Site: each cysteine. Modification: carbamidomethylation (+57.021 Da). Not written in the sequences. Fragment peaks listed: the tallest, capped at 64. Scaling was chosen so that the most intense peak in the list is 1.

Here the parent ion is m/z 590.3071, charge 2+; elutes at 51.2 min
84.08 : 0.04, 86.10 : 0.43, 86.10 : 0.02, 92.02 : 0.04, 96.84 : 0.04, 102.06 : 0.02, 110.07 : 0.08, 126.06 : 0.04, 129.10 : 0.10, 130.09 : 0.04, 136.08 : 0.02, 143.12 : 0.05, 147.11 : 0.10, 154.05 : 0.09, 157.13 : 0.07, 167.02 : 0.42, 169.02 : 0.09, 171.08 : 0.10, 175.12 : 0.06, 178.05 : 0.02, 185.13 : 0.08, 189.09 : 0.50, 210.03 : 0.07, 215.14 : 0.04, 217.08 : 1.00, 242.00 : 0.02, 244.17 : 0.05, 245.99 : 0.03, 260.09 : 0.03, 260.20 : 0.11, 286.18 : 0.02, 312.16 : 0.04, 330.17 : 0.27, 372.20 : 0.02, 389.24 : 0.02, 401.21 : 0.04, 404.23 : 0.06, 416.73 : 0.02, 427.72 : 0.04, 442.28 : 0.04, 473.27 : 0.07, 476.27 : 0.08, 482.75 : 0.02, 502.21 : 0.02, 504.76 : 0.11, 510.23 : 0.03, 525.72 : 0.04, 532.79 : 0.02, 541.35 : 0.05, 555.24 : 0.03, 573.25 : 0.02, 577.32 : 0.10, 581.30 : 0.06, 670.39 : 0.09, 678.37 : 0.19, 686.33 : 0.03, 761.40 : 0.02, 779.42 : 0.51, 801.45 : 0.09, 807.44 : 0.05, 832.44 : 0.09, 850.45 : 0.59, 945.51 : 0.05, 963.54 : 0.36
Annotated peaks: 147.11: y1; 260.20: y2; 389.24: y3; 476.27: y4; 577.32: y5; 678.37: y6; 779.42: y7; 850.45: y8; 963.54: y9; 217.08: b2; 330.17: b3; 401.21: b4; 129.10: y1-H2O; 130.09: y1-NH3; 761.40: y7-H2O; 832.44: y8-H2O; 416.73: y8-H2O^2; 473.27: y9-H2O^2; 312.16: b3-H2O; 686.33: b7-H2O; 189.09: a2; 581.30: precursor-H2O^2; 157.13: int. LA-CO; 185.13: int. LA; 286.18: int. LAT; 84.08: immonium K-NH3; 86.10: immonium L/I; 102.06: immonium E
Proposed peptide: SELATTTSELK, probability 0.99
Chemical formula: C49H86N12O21
Theoretical neutral mass: 1178.6030 Da
Error: -2.9 ppm
Bond coverage: 9 of 10
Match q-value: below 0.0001
Residues whose order the peaks leave open: S1-E2

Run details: Protein digestion was performed with trypsin. Recorded on Q Exactive.